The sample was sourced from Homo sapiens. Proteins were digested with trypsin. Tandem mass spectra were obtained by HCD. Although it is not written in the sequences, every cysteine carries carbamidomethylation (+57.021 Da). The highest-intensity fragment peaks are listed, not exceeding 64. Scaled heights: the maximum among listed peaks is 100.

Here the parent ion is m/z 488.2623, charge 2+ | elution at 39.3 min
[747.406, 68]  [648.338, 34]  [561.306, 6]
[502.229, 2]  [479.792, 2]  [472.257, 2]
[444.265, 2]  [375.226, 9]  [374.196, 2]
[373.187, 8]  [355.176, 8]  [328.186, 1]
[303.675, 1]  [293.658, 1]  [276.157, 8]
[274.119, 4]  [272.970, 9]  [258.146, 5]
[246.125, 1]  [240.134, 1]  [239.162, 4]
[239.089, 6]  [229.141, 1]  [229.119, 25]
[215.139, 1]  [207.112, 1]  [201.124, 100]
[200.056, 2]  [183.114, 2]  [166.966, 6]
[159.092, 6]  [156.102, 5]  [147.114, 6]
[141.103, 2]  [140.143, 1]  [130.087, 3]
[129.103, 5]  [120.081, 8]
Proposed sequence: N[Deamidated]IVSWVEK (confidence 99%)
Formula: C45H70N10O14
Calculated monoisotopic mass: 974.5073 Da
Mass error: +2.8 ppm
Species: Homo sapiens
Neutral mass: 974.510 Da
Stretches of unproven order: N1-I2
Assigned peaks: 201.12 (a2), 747.41 (y6), 648.34 (y5), 229.12 (b2), 375.23 (y3), 276.16 (y2), 355.18 (internal-VSW-H2O), 373.19 (internal-VSW), 147.11 (y1), 561.31 (y4), 159.09 (W immonium), 258.15 (y2-H2O), 129.10 (y1-H2O), 274.12 (internal-SW), 130.09 (y1-NH3), 472.26 (internal-VSWV), 502.23 (internal-SWVE), 328.19 (b3), 246.13 (internal-SW-CO)